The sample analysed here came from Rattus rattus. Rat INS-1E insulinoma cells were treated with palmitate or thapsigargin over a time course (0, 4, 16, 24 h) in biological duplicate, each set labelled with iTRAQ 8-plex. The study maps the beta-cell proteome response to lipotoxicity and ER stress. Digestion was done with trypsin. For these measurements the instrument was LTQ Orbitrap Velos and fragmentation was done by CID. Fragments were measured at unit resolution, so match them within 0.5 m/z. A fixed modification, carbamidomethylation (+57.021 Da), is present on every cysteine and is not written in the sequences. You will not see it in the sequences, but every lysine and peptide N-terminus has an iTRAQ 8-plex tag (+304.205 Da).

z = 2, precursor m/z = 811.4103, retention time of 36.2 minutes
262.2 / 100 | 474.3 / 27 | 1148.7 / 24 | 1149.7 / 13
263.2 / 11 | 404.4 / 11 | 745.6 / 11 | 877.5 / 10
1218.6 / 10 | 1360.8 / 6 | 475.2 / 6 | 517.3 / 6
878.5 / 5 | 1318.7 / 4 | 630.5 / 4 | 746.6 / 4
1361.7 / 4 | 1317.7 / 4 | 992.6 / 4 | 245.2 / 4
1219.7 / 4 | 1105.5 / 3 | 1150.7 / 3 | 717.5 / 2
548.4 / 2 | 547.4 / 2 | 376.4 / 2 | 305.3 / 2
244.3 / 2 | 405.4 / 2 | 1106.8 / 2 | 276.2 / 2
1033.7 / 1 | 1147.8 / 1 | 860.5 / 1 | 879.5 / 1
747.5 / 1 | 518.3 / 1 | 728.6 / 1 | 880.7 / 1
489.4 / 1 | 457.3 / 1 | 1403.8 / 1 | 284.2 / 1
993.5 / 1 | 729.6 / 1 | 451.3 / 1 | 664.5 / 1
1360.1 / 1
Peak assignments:
262.2 y2
474.3 y4
1148.7 b8
1149.7 b8 isotope
404.4 b1
745.6 b4
877.5 y8
1218.6 y11
1360.8 b10
475.2 y4 isotope
878.5 y8 isotope
630.5 b3
746.6 b4 isotope
1361.7 b10 isotope
992.6 y9
245.2 y2-NH3
1219.7 y11 isotope
1105.5 y10
405.4 b1 isotope
489.4 a2
993.5 y9 isotope
Putative IDs:
  VLLDCGADPDSR - firm
Modified residues: only the fixed ones | Molecular formula: C60[13C]7H112N19[15N]O24S | Error: -1.5 ppm | Share of listed intensity explained: 80% | Protein match: Protein fem-1 homolog A (Fem1a, Q4V890)